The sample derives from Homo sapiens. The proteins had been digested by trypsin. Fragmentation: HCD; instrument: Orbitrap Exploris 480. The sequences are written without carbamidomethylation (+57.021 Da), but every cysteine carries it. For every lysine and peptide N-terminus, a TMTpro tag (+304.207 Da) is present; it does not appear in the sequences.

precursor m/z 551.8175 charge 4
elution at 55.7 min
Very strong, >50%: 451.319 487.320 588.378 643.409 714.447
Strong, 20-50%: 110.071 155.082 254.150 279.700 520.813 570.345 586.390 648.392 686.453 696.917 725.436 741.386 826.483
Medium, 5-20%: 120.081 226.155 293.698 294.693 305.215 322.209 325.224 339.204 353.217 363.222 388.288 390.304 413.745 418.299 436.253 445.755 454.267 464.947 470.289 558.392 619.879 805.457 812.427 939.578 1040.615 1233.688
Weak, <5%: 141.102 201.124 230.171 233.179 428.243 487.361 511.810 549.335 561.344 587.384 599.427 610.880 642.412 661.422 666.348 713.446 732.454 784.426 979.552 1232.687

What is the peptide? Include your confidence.
LS[+79.9663]VGAPGVVTITHHK
Match probability: 0.99
Close rivals: none close

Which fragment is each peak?
b4-98 643.409
y2 588.378
y1 451.319
b5-98 714.447
b2-98 487.320
y9^2+ 648.392
internal PG 155.082
internal PGV 254.150
y6^2+ 520.813
y10^2+ 696.917
y7^2+ 570.345
imm(H) 110.071
y3 725.436
y4 826.483
b4 741.386
b3-98 586.390
y3^2+ 363.222
b1 418.299
y10^3+ 464.947
tag ion 305.215
y2^2+ 294.693
y8^2+ 619.879
b5 812.427
internal PGVV 353.217
y4^2+ 413.745
y5^2+ 470.289
y6 1040.615
a1 390.304
internal PGVVT 454.267
y7-18^2+ 561.344
a5 784.426
internal VT 201.124
y8-18^2+ 610.880
b3-18 666.348
y6-18^2+ 511.810

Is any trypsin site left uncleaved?
Missed sites: 0.

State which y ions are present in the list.
y1, y2, y3, y4, y5, y6, y7, y8, y9 and y10.

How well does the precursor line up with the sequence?
+1.5 ppm, based on a calculated m/z of 551.8167.

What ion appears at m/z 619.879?
The m/z 619.879 peak is y8^2+, meaning the last 8 residues (VVTITHHK), charge 2+.